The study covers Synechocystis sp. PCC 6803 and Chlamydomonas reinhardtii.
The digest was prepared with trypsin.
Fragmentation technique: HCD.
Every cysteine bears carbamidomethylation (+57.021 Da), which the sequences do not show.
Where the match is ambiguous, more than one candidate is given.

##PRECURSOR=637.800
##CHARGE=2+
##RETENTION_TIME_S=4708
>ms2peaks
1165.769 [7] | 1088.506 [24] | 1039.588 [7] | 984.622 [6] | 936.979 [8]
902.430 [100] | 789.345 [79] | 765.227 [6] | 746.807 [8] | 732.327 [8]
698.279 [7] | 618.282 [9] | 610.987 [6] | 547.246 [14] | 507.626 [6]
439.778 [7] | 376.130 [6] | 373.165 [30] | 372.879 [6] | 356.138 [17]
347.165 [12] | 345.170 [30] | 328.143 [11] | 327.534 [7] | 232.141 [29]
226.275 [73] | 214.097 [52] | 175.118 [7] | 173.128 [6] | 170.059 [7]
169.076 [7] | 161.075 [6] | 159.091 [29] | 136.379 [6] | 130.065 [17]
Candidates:
  WWIGNAAEDGR 99%
Mods: none | Molecular formula: C57H79N17O17 | Theoretical neutral mass: 1273.5840 Da | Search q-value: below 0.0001 | Protein match: Acyl-coenzyme A oxidase (CHLRE_05g232002v5, A0A2K3DRX6) | Protein positions: 196-206 | Protein's organism: Chlamydomonas reinhardtii
Peak labels:
m/z 902.430: y(9)
m/z 789.345: y(8)
m/z 345.170: a(2)
m/z 373.165: b(2)
m/z 232.141: y(2)
m/z 159.091: immonium W
m/z 1088.506: y(10)
m/z 547.246: y(5)
m/z 347.165: y(3)
m/z 618.282: y(6)
m/z 732.327: y(7)
m/z 175.118: y(1)